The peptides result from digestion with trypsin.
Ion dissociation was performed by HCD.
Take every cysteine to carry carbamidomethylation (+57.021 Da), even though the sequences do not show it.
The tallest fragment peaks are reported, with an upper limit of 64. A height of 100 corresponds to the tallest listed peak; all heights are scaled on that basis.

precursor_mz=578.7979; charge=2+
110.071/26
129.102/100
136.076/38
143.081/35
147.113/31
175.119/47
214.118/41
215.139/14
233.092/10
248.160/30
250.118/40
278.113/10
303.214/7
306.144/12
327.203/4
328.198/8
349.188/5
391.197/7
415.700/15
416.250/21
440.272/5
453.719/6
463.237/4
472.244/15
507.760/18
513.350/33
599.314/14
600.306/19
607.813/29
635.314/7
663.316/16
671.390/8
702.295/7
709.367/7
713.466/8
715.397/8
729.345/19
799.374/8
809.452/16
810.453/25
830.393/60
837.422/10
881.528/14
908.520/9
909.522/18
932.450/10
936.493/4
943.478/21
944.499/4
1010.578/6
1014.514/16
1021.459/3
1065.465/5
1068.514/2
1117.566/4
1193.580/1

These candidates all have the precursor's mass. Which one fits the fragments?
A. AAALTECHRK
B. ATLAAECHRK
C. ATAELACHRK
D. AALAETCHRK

(A)
Matched b and y ions by option: 14 for A, 5 for B, 4 for C and 10 for D.

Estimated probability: 0.99
Identified fragments: y_1 147.11, y_2 303.21, y_3 440.27, y_4 600.31, y_5 729.35, y_6 830.39, y_6++ 415.70, y_7 943.48, y_7++ 472.24, y_8 1014.51, y_8++ 507.76, b_2 143.08, b_3 214.12, b_4 327.20, y_1-H2O 129.10, y_7-H2O++ 463.24, immonium H 110.07